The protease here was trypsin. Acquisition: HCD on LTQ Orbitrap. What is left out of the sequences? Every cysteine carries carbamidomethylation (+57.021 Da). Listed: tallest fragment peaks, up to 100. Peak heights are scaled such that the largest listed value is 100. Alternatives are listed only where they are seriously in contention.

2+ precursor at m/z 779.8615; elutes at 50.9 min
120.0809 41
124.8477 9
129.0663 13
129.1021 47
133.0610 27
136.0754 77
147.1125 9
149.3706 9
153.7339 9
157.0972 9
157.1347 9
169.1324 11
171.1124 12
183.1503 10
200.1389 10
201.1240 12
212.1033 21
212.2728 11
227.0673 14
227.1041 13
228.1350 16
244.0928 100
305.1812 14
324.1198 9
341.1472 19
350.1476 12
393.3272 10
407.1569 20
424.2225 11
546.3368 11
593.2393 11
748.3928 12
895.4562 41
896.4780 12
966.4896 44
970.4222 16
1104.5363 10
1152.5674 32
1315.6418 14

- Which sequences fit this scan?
    DQYWAFSDIQTGK: 99%

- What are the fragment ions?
  120.0809 (imm(F)), 129.1021 (y1-H2O), 136.0754 (imm(Y)), 147.1125 (y1), 227.0673 (b2-NH3), 244.0928 (b2), 305.1812 (y3), 350.1476 (internal YW), 407.1569 (b3), 593.2393 (b4), 748.3928 (y7), 895.4562 (y8), 966.4896 (y9), 1152.5674 (y10), 1315.6418 (y11)

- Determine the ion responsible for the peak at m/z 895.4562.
  What appears at m/z 895.4562 is y8, namely the last 8 residues (FSDIQTGK), charge 1+.